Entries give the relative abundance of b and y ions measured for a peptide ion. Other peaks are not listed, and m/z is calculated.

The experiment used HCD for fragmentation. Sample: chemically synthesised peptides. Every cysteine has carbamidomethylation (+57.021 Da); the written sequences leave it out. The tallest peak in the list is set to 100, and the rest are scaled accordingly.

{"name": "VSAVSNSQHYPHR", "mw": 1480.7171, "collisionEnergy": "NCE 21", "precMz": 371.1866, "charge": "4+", "productMz": [175.119, 187.108, 205.119, 258.145, 286.651, 308.819, 312.178, 346.834, 355.180, 357.213, 375.844, 408.867, 409.231, 419.209, 432.546, 461.557, 462.725, 519.747, 563.263, 572.294, 612.797, 648.316, 709.353, 837.411, 924.443], "rel": [3, 9, 1, 4, 1, 1, 1, 1, 3, 1, 2, 10, 12, 1, 5, 7, 8, 11, 100, 6, 65, 6, 3, 1, 1], "assignment": ["y_1+", "b_2+", "y_3++", "b_3+", "y_4++", "y_7+++", "y_2+", "y_8+++", "y_5++", "b_4+", "y_9+++", "y_10+++", "y_3+", "y_6++", "y_11+++", "y_12+++", "y_7++", "y_8++", "y_9++", "y_4+", "y_10++", "y_11++", "y_5+", "y_6+", "y_7+"]}

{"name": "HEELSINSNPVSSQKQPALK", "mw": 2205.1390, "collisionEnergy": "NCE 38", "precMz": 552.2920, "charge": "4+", "productMz": [147.113, 260.197, 267.109, 331.234, 396.151, 428.287, 493.785, 509.235, 556.345, 591.846, 596.267, 648.867, 684.440, 709.352, 812.499, 823.394, 899.531, 910.427, 986.563, 1085.631, 1182.684], "rel": [77, 46, 72, 6, 59, 100, 30, 46, 6, 85, 94, 6, 9, 16, 7, 16, 18, 5, 56, 14, 6], "assignment": ["y_1+", "y_2+", "b_2+", "y_3+", "b_3+", "y_4+", "y_9++", "b_4+", "y_5+", "y_11++", "b_5+", "y_12++", "y_6+", "b_6+", "y_7+", "b_7+", "y_8+", "b_8+", "y_9+", "y_10+", "y_11+"]}

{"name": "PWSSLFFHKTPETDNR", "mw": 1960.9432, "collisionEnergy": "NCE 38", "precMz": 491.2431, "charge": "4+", "productMz": [175.119, 284.139, 289.162, 366.170, 371.171, 404.189, 458.203, 505.237, 549.270, 571.287, 622.805, 634.279, 696.339, 731.332, 796.397, 832.380, 839.913, 960.474, 1097.533], "rel": [29, 33, 100, 12, 12, 21, 14, 42, 12, 6, 6, 9, 7, 44, 4, 25, 6, 23, 4], "assignment": ["y_1+", "b_2+", "y_2+", "y_6++", "b_3+", "y_3+", "b_4+", "y_4+", "y_9++", "b_5+", "y_10++", "y_5+", "y_11++", "y_6+", "y_13++", "y_7+", "y_14++", "y_8+", "y_9+"]}

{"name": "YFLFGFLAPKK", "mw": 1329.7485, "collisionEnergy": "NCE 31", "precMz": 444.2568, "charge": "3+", "productMz": [147.113, 275.208, 311.139, 372.261, 443.298, 454.274, 556.382, 703.450, 760.472, 907.540], "rel": [22, 12, 32, 100, 46, 35, 42, 20, 96, 55], "assignment": ["y_1+", "y_2+", "b_2+", "y_3+", "y_4+", "y_8++", "y_5+", "y_6+", "y_7+", "y_8+"]}

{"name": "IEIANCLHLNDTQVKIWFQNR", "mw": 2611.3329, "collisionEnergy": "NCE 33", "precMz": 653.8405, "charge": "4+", "productMz": [175.119, 243.134, 289.162, 356.218, 417.220, 432.230, 496.277, 532.781, 545.811, 564.289, 600.316, 609.841, 638.011, 660.365, 691.355, 729.369, 750.368, 753.048, 774.900, 775.400, 790.743, 831.442, 833.757, 863.452, 875.451, 899.971, 931.993, 956.513, 991.547, 1036.528, 1090.616, 1093.550, 1129.068, 1218.674, 1319.722, 1548.792, 1661.876], "rel": [12, 100, 4, 6, 12, 2, 19, 2, 4, 33, 7, 2, 2, 19, 6, 16, 96, 27, 13, 15, 26, 19, 8, 81, 4, 34, 3, 11, 39, 5, 13, 5, 9, 4, 3, 4, 3], "assignment": ["y_1+", "b_2+", "y_2+", "b_3+", "y_3+", "y_6++", "y_7++", "b_9++", "y_8++", "y_4+", "y_14+++", "y_9++", "y_15+++", "y_10++", "y_16+++", "y_17+++", "y_5+", "y_18+++", "y_12++", "b_19+++", "y_19+++", "y_13++", "y_20+++", "y_6+", "b_15++", "y_14++", "b_16++", "y_15++", "y_7+", "y_16++", "y_8+", "y_17++", "y_18++", "y_9+", "y_10+", "y_12+", "y_13+"]}

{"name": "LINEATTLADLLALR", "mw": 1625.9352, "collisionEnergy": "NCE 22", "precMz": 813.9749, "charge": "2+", "productMz": [175.119, 227.175, 288.203, 341.218, 359.240, 470.261, 472.324, 541.298, 585.408, 642.346, 700.435, 700.891, 743.393, 771.472, 856.477, 884.556, 927.515, 985.604, 1042.542, 1086.652, 1155.626, 1157.689, 1268.710, 1339.747, 1400.774], "rel": [21, 26, 22, 21, 57, 33, 25, 34, 14, 20, 41, 37, 12, 100, 24, 47, 11, 62, 10, 83, 9, 42, 12, 5, 29], "assignment": ["y_1+", "b_2+", "y_2+", "b_3+", "y_3+", "b_4+", "y_4+", "b_5+", "y_5+", "b_6+", "y_6+", "y_13++", "b_7+", "y_7+", "b_8+", "y_8+", "b_9+", "y_9+", "b_10+", "y_10+", "b_11+", "y_11+", "b_12+", "b_13+", "y_13+"]}

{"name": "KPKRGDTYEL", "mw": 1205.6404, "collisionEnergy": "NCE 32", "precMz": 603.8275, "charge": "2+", "productMz": [132.102, 226.155, 341.703, 473.759, 538.280, 539.780, 682.399, 783.447, 946.510, 981.500, 1075.553, 1078.553], "rel": [10, 7, 4, 20, 100, 14, 13, 6, 19, 14, 11, 72], "assignment": ["y_1+", "b_2+", "b_6++", "b_8++", "b_9++", "y_9++", "b_6+", "b_7+", "b_8+", "y_8+", "b_9+", "y_9+"]}

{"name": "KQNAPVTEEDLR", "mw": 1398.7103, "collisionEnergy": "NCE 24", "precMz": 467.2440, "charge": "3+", "productMz": [175.119, 221.624, 257.161, 270.150, 288.203, 319.685, 331.161, 370.208, 371.204, 381.685, 403.230, 434.730, 442.241, 479.746, 499.251, 515.264, 532.273, 539.294, 638.362, 661.315, 739.410, 762.363, 861.431, 868.452, 958.484], "rel": [8, 5, 1, 33, 45, 2, 4, 18, 5, 31, 21, 1, 100, 6, 1, 2, 61, 17, 72, 63, 11, 99, 8, 4, 2], "assignment": ["y_1+", "b_4++", "b_2+", "b_5++", "y_2+", "b_6++", "y_5++", "b_7++", "b_3+", "y_6++", "y_3+", "b_8++", "b_4+", "y_8++", "b_9++", "y_9++", "y_4+", "b_5+", "b_6+", "y_5+", "b_7+", "y_6+", "y_7+", "b_8+", "y_8+"]}

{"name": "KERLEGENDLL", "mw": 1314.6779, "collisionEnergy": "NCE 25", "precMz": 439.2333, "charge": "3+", "productMz": [132.102, 245.186, 328.690, 357.201, 414.246, 421.722, 478.743, 527.330, 536.257, 592.799, 656.373, 713.394, 842.437, 956.480, 1071.506], "rel": [23, 1, 1, 1, 1, 2, 8, 1, 100, 27, 1, 1, 1, 1, 2], "assignment": ["y_1+", "y_2+", "b_5++", "b_6++", "b_3+", "b_7++", "b_8++", "b_4+", "b_9++", "b_10++", "b_5+", "b_6+", "b_7+", "b_8+", "b_9+"]}

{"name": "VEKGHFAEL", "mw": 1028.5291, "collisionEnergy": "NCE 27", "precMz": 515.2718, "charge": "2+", "productMz": [132.102, 229.118, 261.145, 332.182, 349.685, 357.213, 385.203, 401.216, 414.235, 449.725, 465.738, 479.250, 551.294, 616.309, 673.330, 698.362, 769.399, 801.425, 898.442, 930.468], "rel": [13, 32, 11, 5, 6, 1, 20, 16, 1, 100, 16, 5, 15, 3, 13, 17, 34, 53, 20, 20], "assignment": ["y_1+", "b_2+", "y_2+", "y_3+", "b_6++", "b_3+", "b_7++", "y_7++", "b_4+", "b_8++", "y_8++", "y_4+", "b_5+", "y_5+", "y_6+", "b_6+", "b_7+", "y_7+", "b_8+", "y_8+"]}

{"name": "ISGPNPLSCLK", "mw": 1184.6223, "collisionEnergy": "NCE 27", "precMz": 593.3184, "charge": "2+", "productMz": [147.113, 201.123, 258.145, 260.197, 355.198, 359.202, 416.223, 420.228, 464.750, 469.241, 493.260, 507.260, 536.776, 566.293, 620.344, 679.377, 717.396, 766.409, 831.439, 926.440, 928.492, 985.514, 1039.524, 1072.546], "rel": [10, 22, 2, 4, 1, 6, 4, 7, 62, 10, 97, 21, 48, 3, 6, 2, 100, 1, 14, 2, 14, 37, 2, 37], "assignment": ["y_1+", "b_2+", "b_3+", "y_2+", "b_4+", "y_6++", "y_7++", "y_3+", "y_8++", "b_5+", "y_9++", "y_4+", "y_10++", "b_6+", "y_5+", "b_7+", "y_6+", "b_8+", "y_7+", "b_9+", "y_8+", "y_9+", "b_10+", "y_10+"]}

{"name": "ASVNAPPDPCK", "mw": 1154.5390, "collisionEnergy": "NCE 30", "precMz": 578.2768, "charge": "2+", "productMz": [147.113, 159.076, 357.168, 372.188, 404.196, 443.225, 616.276, 713.329, 784.366, 898.409], "rel": [25, 22, 11, 10, 26, 19, 17, 100, 16, 29], "assignment": ["y_1+", "b_2+", "y_6++", "b_4+", "y_3+", "b_5+", "y_5+", "y_6+", "y_7+", "y_8+"]}

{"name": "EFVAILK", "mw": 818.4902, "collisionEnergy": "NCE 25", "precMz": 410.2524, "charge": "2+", "productMz": [147.113, 222.663, 260.197, 272.197, 277.118, 345.731, 373.281, 376.187, 444.318, 447.224, 543.386, 560.308, 690.455], "rel": [18, 1, 51, 15, 5, 2, 31, 1, 100, 1, 51, 1, 4], "assignment": ["y_1+", "y_4++", "y_2+", "y_5++", "b_2+", "y_6++", "y_3+", "b_3+", "y_4+", "b_4+", "y_5+", "b_5+", "y_6+"]}